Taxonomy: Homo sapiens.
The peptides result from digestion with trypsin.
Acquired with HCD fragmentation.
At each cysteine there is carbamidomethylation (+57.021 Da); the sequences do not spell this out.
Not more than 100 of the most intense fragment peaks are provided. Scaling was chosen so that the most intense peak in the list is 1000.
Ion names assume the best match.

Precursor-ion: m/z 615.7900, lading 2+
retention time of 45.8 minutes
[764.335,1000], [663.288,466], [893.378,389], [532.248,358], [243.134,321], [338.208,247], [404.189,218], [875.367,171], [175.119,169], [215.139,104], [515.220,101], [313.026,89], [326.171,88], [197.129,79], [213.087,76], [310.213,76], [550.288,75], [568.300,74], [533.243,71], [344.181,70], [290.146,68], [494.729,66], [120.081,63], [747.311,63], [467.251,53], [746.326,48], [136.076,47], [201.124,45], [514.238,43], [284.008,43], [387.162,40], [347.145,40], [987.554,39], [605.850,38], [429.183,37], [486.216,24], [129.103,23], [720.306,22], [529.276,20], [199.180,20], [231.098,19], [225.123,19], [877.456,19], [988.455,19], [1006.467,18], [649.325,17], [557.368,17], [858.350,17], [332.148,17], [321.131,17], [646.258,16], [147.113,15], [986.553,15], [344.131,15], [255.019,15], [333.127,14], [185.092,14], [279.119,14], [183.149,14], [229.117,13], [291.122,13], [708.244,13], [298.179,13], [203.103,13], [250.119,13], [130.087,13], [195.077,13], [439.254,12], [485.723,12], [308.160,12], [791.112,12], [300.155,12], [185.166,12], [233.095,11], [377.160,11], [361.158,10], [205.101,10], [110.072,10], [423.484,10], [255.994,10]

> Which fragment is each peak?
175.119: y1 +R
290.146: y2 +D
404.189: y3 +N
532.248: y4 +Q
663.288: y5 +M
332.148: y5++
764.335: y6 +T
893.378: y7 +E
1006.467: y8 +L
225.123: b2 +[Gln->pyro-Glu]-QI
338.208: b3 +L
467.251: b4 +E
568.300: b5 +T
387.162: y3-NH3
514.238: y4-H2O
515.220: y4-NH3
646.258: y5-NH3
746.326: y6-H2O
747.311: y6-NH3
875.367: y7-H2O
988.455: y8-H2O
494.729: y8-H2O++
550.288: b5-H2O
197.129: a2
310.213: a3
439.254: a4
203.103: int ET-CO
205.101: int TM-CO
213.087: int ET-H2O
215.139: int LE-CO
231.098: int ET
233.095: int TM
243.134: int LE
326.171: int LET-H2O
344.181: int LET

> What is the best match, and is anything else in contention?
[Gln->pyro-Glu]-QILETMQNDR
Match confidence: 90%

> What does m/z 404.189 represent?
The ion y3 accounts for m/z 404.189: the last 3 residues (NDR), charge 1+.